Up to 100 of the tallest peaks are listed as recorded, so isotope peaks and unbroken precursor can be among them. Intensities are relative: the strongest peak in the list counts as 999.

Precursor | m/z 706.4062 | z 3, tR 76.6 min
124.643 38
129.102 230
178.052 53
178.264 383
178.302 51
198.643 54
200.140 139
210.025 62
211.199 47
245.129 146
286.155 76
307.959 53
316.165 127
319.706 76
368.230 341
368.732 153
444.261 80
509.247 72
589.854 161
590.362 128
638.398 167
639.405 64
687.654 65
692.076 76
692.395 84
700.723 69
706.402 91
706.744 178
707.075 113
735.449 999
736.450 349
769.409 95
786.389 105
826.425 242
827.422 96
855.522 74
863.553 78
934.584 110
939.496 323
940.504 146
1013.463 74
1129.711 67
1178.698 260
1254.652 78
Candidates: {"[Carbamyl]-AGVHTFLGIPFAKPPVGPLR": "very weak, 30%"}
Observed mass: 2116.197 Da
Assignments: 735.449 y7, 736.450 y7 M+1, 368.230 y7 2+, 939.496 b9, 1178.698 y11, 826.425 b8, 638.398 y6, 589.854 y11 2+, 368.732 y7 2+ M+1, 940.504 b9 M+1, 245.129 int(PF), 200.140 int(AK), 316.165 int(PFA), 934.584 y9, 827.422 b8 M+1, 769.409 b7, 706.402 precursor 3+, 444.261 int(PFAK), 863.553 y8, 1254.652 b12, 319.706 y6 2+, 855.522 y16 2+, 509.247 b5, 700.723 precursor-NH3 3+, 639.405 y6 M+1

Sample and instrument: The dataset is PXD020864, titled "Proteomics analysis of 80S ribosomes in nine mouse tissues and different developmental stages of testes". Source species: Mus musculus. Conditions of this sample: material: kidney; time: adult; extract: 80S ribosome (monosome) proteins. Proteins were digested with trypsin. For these measurements the instrument was Orbitrap Fusion Lumos and fragmentation was done by HCD.